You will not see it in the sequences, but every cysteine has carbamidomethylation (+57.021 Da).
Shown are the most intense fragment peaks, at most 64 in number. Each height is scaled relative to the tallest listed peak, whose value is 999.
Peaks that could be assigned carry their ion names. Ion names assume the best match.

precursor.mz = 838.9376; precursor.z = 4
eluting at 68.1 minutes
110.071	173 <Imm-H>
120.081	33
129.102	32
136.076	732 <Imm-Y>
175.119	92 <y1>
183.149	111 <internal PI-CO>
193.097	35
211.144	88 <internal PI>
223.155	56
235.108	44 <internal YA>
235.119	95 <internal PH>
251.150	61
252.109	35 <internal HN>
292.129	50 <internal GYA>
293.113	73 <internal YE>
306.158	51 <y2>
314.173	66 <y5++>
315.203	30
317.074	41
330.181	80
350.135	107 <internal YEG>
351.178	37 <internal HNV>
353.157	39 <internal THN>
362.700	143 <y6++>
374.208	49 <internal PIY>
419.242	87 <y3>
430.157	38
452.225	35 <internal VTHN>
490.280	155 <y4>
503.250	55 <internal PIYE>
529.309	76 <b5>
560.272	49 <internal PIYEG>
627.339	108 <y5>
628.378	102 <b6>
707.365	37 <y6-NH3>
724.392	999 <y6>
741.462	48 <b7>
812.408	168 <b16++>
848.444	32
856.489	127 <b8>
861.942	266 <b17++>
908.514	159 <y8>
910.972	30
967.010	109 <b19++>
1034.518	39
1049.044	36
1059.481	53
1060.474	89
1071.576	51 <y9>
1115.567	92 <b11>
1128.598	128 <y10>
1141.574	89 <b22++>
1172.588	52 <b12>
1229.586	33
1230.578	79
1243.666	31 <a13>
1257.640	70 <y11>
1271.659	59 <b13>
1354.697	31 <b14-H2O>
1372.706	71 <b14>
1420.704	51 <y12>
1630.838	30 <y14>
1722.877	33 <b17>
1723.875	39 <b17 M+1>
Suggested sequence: RTTGIVLDSGDGVTHNVPIYEGYALPHAIMR
P(correct): 0.99
Alternative assignments: none found
Mods: none; Calculated mass: 3351.7034 Da; Precursor mass error: +5.3 ppm; Cleavages seen: 21 of 30; Measured neutral mass: 3351.721 Da

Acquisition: Organism: Homo sapiens. Sample conditions: clinical group: histologically normal; time: adult; material: rectum; extract: basic reversed-phase peptide fractionation; method: basic reversed-phase fractionation, LTQ Orbitrap Elite; fraction: 21. These are HCD spectra.